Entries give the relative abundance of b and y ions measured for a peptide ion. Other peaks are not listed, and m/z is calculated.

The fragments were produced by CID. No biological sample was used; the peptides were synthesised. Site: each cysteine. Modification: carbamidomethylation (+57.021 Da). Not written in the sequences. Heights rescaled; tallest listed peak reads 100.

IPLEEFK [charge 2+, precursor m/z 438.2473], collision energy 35
211.14 5 b(2)
294.18 22 y(2)
333.18 3 y(5)++
381.71 100 y(6)++
423.22 2 y(3)
552.27 4 y(4)
582.31 20 b(5)
665.35 24 y(5)
729.38 2 b(6)
762.40 43 y(6)

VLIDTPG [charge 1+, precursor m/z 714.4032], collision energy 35
274.14 2 y(3)
326.24 2 b(3)
389.17 2 y(4)
441.27 3 b(4)
502.25 2 y(5)
542.32 100 b(5)
639.37 3 b(6)

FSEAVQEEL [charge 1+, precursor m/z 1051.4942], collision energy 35
390.19 2 y(3)
435.19 7 b(4)
518.25 17 y(4)
534.26 9 b(5)
617.31 15 y(5)
662.31 22 b(6)
688.35 2 y(6)
791.36 43 b(7)
817.39 6 y(7)
904.43 3 y(8)
920.40 100 b(8)

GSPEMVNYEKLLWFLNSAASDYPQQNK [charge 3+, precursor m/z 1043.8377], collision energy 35
371.16 3 b(4)
389.21 3 y(3)
517.27 2 y(4)
561.26 1 y(10)++
601.27 3 b(6)
614.33 84 y(5)
661.80 1 y(12)++
681.34 1 b(12)++
718.34 2 y(13)++
774.38 4 b(13)++
777.39 29 y(6)
791.88 2 y(14)++
847.92 3 b(14)++
878.37 1 b(8)
884.92 10 y(15)++
892.42 19 y(7)
904.46 11 b(15)++
961.48 9 b(16)++
979.45 47 y(8)
998.00 2 y(17)++
1005.00 15 b(17)++
1007.41 4 b(9)
1050.49 6 y(9)
1062.05 1 y(18)++
1076.03 20 b(19)++
1119.55 12 b(20)++
1121.52 15 y(10)
1126.57 2 y(19)++
1135.51 2 b(10)
1177.06 29 b(21)++
1208.10 3 y(20)++
1208.55 13 y(11)
1248.59 4 b(11)
1258.59 100 b(22)++
1265.12 3 y(21)++
1307.12 5 b(23)++
1322.60 12 y(12)
1361.68 15 b(12)
1371.15 4 b(24)++
1380.18 1 y(23)++
1435.68 23 y(13)
1444.70 1 y(24)++
1492.20 11 b(26)++
1493.23 10 y(25)++
1547.76 10 b(13)
1582.75 3 y(14)
1694.82 4 b(14)
1768.83 1 y(15)
1807.91 4 b(15)
1921.95 1 b(16)

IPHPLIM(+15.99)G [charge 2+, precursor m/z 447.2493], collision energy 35
211.14 2 b(2)
223.07 15 y(2)
336.16 10 y(3)
348.20 9 b(3)
390.71 6 y(7)++
409.73 100 b(7)++
546.30 8 y(5)
558.34 9 b(5)
671.42 29 b(6)
683.35 2 y(6)
780.41 2 y(7)

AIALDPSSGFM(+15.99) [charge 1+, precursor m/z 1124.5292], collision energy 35
370.14 1 y(3)
457.18 5 y(4)
484.28 2 b(5)
544.21 1 y(5)
641.26 100 y(6)
668.36 6 b(7)
755.39 13 b(8)
756.29 31 y(7)
812.41 11 b(9)
869.37 15 y(8)
940.41 28 y(9)
959.48 64 b(10)

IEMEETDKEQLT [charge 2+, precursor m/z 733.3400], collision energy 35
233.15 4 y(2)
243.13 3 b(2)
361.21 2 y(3)
374.17 2 b(3)
482.24 2 y(8)++
490.25 2 y(4)
503.22 5 b(4)
553.24 4 b(9)++
612.28 8 y(10)++
617.27 52 b(10)++
618.35 19 y(5)
632.26 11 b(5)
673.81 100 b(11)++
834.42 7 y(7)
848.33 7 b(7)
963.46 4 y(8)
976.43 5 b(8)
1092.51 3 y(9)
1105.47 6 b(9)
1223.55 5 y(10)
1233.53 31 b(10)
1346.61 2 b(11)